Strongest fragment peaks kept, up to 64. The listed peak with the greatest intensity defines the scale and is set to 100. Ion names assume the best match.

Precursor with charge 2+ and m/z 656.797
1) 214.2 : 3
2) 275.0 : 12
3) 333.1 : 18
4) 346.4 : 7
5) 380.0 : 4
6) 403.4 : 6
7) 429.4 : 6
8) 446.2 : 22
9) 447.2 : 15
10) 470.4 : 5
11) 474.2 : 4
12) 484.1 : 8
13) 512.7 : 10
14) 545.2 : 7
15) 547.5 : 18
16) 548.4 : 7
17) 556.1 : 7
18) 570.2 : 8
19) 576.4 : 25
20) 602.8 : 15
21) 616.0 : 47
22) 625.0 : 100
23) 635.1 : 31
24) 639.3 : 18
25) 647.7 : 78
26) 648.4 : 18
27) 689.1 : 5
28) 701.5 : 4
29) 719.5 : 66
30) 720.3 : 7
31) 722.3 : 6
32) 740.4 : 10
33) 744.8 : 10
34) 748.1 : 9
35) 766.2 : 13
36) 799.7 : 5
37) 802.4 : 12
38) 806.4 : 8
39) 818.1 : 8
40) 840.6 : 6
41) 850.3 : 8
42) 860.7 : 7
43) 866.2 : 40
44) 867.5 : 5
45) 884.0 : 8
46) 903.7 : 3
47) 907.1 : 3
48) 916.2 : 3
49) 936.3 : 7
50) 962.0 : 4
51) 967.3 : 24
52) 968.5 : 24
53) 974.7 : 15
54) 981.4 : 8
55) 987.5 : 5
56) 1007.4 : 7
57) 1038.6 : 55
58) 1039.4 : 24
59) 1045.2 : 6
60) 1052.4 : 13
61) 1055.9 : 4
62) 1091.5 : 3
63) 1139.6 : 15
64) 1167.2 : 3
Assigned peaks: precursor-H2O++ = 647.7, y7+ = 719.5, y10+ = 1038.6, y8+ = 866.2, b5-H2O+ or y11-H2O++ = 576.4, y10+ isotope = 1039.4, y9+ = 967.3, y4+ = 446.2, y3+ = 333.1, y5+ = 547.5, b7+ = 766.2, b2+ = 275.0, b7-H2O+ = 748.1, y9++ = 484.1, y7+ isotope = 720.3, y5+ isotope = 548.4
Match: [+42.0106]-TMATM[+15.9949]GDTLASR
How sure: 80%

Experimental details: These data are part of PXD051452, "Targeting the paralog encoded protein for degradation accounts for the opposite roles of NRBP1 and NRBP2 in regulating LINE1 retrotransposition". The sample derives from Homo sapiens. Digestion: trypsin. Low-resolution MS/MS; allow 0.5 m/z on fragment masses.